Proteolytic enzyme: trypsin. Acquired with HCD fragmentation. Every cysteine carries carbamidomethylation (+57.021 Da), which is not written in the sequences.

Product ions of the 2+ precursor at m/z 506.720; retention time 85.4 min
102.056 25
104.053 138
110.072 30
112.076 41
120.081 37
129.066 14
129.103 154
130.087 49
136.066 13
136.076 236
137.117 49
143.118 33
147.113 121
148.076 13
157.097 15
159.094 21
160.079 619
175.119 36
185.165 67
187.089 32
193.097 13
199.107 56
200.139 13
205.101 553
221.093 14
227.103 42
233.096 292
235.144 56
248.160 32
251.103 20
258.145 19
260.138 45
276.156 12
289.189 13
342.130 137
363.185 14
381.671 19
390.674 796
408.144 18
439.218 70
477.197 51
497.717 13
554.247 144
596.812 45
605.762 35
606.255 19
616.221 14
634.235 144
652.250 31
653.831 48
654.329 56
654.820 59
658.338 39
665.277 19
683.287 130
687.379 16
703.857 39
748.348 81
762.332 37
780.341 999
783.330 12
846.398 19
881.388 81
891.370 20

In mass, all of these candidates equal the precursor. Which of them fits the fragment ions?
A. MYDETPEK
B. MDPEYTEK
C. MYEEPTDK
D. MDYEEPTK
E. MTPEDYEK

E fits best. b and y ion matches: 3 for A, 3 for B, 3 for C, 3 for D and 9 for E.

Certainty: 0.99
Fragment ions:
  780.34 y6
  390.67 y6^2
  205.10 a2
  233.10 b2
  136.08 imm Y
  129.10 y1-18
  554.25 y4
  634.24 internal PEDYE
  104.05 imm M
  342.13 internal PED
  683.29 y5
  147.11 y1
  881.39 y7
  439.22 y3
  199.11 internal TP
  130.09 y1-17
  227.10 internal PE
  762.33 y6-18
  102.06 imm E
  381.67 y6-18^2
  665.28 y5-18
  258.15 y2-18
  408.14 internal EDY
  497.72 p-18^2
  276.16 y2